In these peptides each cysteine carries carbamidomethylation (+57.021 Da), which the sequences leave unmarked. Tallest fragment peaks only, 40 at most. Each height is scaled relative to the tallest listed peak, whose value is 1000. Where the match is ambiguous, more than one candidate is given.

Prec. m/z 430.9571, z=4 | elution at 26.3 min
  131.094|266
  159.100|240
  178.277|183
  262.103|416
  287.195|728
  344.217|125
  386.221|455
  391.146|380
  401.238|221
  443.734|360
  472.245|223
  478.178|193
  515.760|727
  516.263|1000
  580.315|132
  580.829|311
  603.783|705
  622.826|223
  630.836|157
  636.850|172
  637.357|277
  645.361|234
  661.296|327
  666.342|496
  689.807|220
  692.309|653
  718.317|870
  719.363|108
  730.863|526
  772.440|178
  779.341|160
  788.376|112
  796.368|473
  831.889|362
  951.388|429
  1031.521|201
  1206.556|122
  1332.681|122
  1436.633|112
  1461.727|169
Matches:
1. EDESTISGDRVDGGRK: 0.99
Modified residues: none
Monoisotopic mass: 1719.8024 Da
Stretches of unproven order: T5-I6, R10-V11
Fragment matches:
mz,ion
516.263,z5
718.317,c14 2+
287.195,z2
515.760,z10 2+
603.783,c11 2+
692.309,c6
730.863,z14 2+
666.342,z13 2+
796.368,c15 2+
386.221,z7 2+
951.388,c9
262.103,c2
391.146,c3
443.734,z8 2+
661.296,c12 2+
131.094,z1
622.826,z12 2+
472.245,z9 2+
401.238,z4
689.807,c13 2+
1031.521,z10+H
478.178,c4
772.440,z7+H
1461.727,z14+H
779.341,c7
344.217,z3
1332.681,z13+H
1206.556,c11
788.376,z15 2+

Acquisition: The biological material was derived from Mus musculus. Cross-linking mass spectrometry of mouse hippocampal synaptosomes cross-linked with DSSO to map synaptic protein complexes. Three biologically independent replicates were analysed, each fractionated by strong cation exchange. Conditions of this sample: material: hippocampal synaptosomes; treatment: DSSO cross-linking. Digestion enzyme: trypsin. Acquired on LTQ Orbitrap with ETD.